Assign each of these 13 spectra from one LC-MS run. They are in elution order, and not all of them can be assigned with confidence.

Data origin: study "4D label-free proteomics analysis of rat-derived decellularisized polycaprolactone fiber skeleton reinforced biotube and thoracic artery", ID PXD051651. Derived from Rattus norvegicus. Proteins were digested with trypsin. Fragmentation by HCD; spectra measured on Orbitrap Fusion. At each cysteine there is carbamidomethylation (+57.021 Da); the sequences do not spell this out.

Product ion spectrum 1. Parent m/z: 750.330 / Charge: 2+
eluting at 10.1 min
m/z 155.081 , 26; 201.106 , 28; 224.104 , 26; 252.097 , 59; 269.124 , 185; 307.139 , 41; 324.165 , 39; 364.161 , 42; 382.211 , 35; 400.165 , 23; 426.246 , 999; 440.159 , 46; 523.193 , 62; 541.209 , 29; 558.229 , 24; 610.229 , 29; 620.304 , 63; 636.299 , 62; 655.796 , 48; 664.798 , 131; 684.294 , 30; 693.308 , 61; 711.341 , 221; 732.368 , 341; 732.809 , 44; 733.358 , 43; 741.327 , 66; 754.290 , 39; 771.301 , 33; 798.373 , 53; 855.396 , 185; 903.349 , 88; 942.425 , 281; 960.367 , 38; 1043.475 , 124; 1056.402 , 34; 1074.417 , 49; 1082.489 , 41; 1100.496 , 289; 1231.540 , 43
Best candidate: NGPMGTSGSP[Oxidation]GDPGPR (prob. 65%)
Peak labels:
155.081 internal GP
252.097 b3-NH3+
269.124 b3+
400.165 b4+
426.246 y4+
440.159 b5-NH3+
541.209 b6-NH3+
558.229 b6+
655.796 y14-H2O++
664.798 y14++
693.308 y15++
711.341 y7+
741.327 parent-H2O++
771.301 b9-H2O+
798.373 y8+
855.396 y9+
942.425 y10+
1043.475 y11+
1056.402 b12-H2O+
1074.417 b12+
1082.489 y12-H2O+
1100.496 y12+
1231.540 y13+

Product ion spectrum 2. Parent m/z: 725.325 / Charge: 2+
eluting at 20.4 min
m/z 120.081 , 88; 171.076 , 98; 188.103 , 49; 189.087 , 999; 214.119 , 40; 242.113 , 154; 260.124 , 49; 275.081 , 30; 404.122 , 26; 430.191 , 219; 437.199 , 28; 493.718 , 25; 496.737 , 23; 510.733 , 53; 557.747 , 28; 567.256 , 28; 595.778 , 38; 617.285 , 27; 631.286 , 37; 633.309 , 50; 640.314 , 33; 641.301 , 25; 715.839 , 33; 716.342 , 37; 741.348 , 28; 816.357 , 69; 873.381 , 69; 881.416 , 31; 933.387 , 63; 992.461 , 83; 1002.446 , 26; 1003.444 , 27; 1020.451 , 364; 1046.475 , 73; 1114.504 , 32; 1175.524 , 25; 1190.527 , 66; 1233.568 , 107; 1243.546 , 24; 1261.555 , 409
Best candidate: unidentified

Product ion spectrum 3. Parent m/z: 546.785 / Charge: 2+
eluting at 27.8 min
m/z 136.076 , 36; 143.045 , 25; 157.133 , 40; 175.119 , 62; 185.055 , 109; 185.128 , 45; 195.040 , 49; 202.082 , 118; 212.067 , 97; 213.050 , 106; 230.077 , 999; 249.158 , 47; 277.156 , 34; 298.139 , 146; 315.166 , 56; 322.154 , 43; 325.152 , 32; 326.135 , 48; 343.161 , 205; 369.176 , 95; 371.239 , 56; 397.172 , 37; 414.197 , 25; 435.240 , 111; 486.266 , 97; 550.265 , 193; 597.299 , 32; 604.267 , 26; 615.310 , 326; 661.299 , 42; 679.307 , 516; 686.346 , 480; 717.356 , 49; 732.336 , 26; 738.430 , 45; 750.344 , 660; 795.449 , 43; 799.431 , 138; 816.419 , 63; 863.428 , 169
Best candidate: YLVIQGDER (prob. 45%)
Peak labels:
136.076 immonium Y
175.119 y1+
249.158 a2+
277.156 b2+
604.267 y5+
717.356 y6+
816.419 y7+
Another precursor seems to contribute: DNLAEDIM[Oxidation]R [z=2] - b2+ 230.077, y2+ 322.154, b3+ 343.161, b4+ 414.197, y3+ 435.240, y4+ 550.265, y5+ 679.307, y6+ 750.344, y7+ 863.428

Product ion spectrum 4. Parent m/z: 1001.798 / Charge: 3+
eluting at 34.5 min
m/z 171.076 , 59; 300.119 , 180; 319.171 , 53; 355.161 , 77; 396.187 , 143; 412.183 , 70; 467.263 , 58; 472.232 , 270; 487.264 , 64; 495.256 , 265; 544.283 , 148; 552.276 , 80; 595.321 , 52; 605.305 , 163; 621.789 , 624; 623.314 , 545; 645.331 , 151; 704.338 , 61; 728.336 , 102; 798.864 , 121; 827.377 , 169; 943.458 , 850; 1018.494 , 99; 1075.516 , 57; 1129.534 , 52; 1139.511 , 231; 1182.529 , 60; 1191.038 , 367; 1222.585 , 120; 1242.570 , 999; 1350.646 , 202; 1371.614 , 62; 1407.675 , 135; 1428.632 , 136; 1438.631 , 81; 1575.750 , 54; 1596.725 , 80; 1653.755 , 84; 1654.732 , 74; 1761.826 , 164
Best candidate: unidentified

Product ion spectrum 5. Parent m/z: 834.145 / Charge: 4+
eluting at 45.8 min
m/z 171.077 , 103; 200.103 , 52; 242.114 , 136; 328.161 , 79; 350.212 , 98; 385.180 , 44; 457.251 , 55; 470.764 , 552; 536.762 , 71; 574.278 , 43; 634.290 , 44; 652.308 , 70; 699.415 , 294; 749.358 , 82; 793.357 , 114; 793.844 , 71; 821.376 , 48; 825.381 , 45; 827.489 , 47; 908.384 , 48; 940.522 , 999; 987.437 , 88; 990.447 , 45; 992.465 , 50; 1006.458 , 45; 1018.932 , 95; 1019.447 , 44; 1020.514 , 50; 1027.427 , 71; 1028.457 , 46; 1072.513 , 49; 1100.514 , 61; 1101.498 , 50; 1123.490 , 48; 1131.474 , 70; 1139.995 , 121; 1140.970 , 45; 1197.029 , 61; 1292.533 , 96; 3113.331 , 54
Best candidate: no peptide assigned

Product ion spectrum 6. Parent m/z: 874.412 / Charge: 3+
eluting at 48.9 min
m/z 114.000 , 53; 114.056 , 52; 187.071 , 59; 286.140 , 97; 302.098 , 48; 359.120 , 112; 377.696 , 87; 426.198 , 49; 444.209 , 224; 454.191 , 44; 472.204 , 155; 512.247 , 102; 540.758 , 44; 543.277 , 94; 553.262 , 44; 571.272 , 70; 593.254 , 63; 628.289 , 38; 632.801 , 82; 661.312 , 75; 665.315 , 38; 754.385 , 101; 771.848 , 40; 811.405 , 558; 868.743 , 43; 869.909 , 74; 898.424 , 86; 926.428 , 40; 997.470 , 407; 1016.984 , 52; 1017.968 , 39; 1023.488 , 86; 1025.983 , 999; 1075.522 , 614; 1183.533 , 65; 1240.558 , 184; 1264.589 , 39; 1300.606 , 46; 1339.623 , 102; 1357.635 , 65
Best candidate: unknown

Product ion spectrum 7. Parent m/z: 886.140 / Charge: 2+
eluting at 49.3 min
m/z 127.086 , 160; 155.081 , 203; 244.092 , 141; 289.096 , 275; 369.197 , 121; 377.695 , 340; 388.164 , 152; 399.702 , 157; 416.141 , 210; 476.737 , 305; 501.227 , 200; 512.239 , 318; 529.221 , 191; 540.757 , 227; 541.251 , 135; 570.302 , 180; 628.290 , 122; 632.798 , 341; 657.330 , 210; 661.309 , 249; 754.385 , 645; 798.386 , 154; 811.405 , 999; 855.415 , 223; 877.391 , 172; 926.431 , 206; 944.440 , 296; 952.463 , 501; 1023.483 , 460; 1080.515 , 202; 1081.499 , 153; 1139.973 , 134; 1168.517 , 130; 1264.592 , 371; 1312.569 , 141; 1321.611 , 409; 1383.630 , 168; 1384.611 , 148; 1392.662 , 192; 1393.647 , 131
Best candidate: no peptide assigned

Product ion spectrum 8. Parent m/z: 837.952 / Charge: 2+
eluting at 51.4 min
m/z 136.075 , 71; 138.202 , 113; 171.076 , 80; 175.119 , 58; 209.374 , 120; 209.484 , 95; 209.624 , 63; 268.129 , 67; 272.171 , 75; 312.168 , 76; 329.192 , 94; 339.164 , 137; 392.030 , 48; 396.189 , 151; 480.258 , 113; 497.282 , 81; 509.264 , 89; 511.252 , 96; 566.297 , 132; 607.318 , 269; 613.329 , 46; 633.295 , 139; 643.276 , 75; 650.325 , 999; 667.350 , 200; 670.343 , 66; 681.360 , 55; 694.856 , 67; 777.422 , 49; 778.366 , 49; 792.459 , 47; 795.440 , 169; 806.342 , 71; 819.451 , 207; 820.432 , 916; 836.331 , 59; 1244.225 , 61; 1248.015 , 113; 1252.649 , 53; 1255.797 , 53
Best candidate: no confident match

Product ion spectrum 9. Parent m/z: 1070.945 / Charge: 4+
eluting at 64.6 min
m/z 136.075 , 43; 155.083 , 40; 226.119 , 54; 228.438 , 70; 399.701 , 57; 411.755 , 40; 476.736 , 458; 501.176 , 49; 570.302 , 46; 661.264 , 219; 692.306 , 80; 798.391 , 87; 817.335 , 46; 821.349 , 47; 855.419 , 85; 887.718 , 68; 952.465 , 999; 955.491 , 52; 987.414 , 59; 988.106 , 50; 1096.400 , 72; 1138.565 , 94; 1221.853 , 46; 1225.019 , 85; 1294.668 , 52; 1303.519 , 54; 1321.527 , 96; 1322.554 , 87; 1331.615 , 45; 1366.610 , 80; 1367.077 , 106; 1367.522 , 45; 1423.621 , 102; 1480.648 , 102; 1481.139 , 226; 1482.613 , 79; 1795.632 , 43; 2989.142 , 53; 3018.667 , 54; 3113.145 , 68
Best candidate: no reliable match

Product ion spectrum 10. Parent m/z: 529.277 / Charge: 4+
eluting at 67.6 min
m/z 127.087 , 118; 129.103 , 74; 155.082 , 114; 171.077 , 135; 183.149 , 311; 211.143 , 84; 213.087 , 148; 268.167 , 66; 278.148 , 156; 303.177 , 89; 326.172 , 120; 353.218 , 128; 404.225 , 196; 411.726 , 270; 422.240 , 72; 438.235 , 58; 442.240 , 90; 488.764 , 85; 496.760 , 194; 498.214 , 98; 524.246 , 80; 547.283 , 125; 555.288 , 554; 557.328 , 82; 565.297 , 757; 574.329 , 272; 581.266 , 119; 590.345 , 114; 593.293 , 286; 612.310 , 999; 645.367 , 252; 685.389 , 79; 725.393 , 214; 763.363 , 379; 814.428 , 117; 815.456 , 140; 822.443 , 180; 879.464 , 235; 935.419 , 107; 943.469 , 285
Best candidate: unidentified

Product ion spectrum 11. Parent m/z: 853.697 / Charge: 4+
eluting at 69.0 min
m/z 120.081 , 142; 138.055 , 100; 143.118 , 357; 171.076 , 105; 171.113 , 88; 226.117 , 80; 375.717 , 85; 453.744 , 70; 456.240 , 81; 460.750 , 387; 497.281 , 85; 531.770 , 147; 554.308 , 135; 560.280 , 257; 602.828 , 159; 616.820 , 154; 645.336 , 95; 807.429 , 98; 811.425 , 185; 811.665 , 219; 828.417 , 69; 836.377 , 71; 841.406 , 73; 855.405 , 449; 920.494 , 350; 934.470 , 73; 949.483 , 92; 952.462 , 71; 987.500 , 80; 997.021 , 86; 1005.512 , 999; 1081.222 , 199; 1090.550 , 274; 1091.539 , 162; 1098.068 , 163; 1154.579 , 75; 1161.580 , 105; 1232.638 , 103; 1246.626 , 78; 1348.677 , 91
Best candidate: not identified

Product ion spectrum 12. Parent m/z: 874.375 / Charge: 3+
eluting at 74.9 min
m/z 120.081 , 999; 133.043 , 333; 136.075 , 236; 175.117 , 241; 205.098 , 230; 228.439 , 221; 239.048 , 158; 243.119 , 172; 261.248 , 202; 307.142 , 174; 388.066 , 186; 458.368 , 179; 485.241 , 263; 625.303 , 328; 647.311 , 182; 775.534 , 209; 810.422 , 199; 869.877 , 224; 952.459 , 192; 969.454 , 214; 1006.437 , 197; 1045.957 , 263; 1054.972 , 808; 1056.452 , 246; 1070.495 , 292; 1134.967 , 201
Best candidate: not identified

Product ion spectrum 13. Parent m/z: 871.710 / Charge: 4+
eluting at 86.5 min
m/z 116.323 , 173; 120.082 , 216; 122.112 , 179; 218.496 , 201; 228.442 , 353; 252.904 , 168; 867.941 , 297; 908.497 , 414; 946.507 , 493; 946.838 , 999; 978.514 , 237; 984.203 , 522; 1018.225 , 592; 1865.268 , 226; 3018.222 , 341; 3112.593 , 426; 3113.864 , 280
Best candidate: not identified